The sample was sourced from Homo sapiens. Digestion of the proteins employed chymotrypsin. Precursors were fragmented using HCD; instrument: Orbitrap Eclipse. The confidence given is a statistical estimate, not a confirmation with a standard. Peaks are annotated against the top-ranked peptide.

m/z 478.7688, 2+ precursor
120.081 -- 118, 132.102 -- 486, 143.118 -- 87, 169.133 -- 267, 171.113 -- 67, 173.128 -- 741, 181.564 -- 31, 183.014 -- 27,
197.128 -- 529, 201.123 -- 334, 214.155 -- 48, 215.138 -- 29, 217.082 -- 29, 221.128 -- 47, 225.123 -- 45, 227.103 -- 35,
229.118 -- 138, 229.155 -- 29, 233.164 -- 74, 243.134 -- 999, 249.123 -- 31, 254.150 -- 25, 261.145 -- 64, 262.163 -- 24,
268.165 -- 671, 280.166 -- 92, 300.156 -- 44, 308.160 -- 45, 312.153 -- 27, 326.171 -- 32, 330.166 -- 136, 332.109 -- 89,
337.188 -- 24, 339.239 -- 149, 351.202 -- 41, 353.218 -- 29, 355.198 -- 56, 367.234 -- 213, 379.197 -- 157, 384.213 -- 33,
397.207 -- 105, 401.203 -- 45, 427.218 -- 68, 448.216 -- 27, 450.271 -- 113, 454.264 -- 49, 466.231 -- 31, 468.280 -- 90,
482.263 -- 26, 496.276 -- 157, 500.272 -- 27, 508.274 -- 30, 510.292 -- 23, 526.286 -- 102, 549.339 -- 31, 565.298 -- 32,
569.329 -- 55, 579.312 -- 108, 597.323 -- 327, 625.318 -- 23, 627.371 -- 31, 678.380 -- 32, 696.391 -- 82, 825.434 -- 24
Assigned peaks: 132.102 -> y1 +L, 261.145 -> y2 +E, 627.371 -> y6, 201.123 -> b2 +SL, 330.166 -> b3 +E, 427.218 -> b4 +P, 526.286 -> b5 +V, 597.323 -> b6 +A, 696.391 -> b7 +V, 825.434 -> b8 +E, 243.134 -> y2-H2O, 312.153 -> b3-H2O, 508.274 -> b5-H2O, 579.312 -> b6-H2O, 678.380 -> b7-H2O, 173.128 -> a2, 569.329 -> a6, 143.118 -> int VA-CO, 169.133 -> int PV-CO, 171.113 -> int VA, 197.128 -> int PV, 227.103 -> int EP, 229.118 -> int VE, 268.165 -> int PVA, 300.156 -> int AVE, 308.160 -> int EPV-H2O, 326.171 -> int EPV, 367.234 -> int PVAV, 397.207 -> int EPVA, 496.276 -> int PVAVE
Assignment: SLEPVAVEL, probability 0.99
Mods: none; Cleavages seen: 7 of 8; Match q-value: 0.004; From protein: Phosphoglycerate kinase 1 (PGK1, P00558); Position in protein: 77-85; Species: Homo sapiens; Order taken from the database: S1-L2